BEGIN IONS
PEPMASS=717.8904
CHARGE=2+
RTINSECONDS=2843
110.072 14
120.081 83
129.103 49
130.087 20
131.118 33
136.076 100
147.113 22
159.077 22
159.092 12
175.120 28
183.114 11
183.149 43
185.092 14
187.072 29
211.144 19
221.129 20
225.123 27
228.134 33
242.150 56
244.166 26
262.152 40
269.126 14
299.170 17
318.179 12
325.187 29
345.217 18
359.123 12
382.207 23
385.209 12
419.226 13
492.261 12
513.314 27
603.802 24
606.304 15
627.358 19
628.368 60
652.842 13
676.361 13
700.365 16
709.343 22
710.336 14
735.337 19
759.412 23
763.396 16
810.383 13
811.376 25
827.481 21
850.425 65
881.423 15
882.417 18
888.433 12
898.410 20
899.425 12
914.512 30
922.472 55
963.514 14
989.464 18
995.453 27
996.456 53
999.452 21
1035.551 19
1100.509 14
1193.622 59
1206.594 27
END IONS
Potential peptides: {"IQGTIYMPSVTPK": "99%"}
Modified residues: none
Theoretical neutral mass: 1433.7588 Da
Error: +5.2 ppm
Bond coverage: 9 of 12
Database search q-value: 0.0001
Precursor neutral mass: 1433.766 Da
Stretches of unproven order: I1-Q2, P8-V10
Marked peaks: {"129.10": "y1-H2O", "130.09": "y1-NH3", "136.08": "immonium Y", "147.11": "y1", "225.12": "b2-NH3", "242.15": "b2", "244.17": "y2", "299.17": "b3", "345.22": "y3", "382.21": "b4-H2O", "385.21": "internal-PSVT", "628.37": "y6", "652.84": "y12-NH3²⁺", "676.36": "b6", "759.41": "y7", "922.47": "y8", "1035.55": "y9", "1193.62": "y11"}
Likely also present: ADFTTYENPYGR/2 at m/z 717.32, with y1 175.12, b2 187.07, y4 492.26, y5 606.30, y7 898.41, y8 999.45, y9 1100.51

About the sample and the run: Taxonomy: Maribacter sp. MAR_2009_72. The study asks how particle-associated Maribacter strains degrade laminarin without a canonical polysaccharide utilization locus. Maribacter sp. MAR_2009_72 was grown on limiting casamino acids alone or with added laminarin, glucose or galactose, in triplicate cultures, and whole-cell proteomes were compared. Recorded for this sample: strain: MAR_2009_72 (DSM 29384); material: cells; medium: HaHa_100V with 0.3 g/L casamino acids; treatment: galactose; dose: 2 g/L; time: harvest at OD600 0.25. Enzymatic digestion was performed using trypsin. Acquisition details: instrument Q Exactive HF, fragmentation HCD.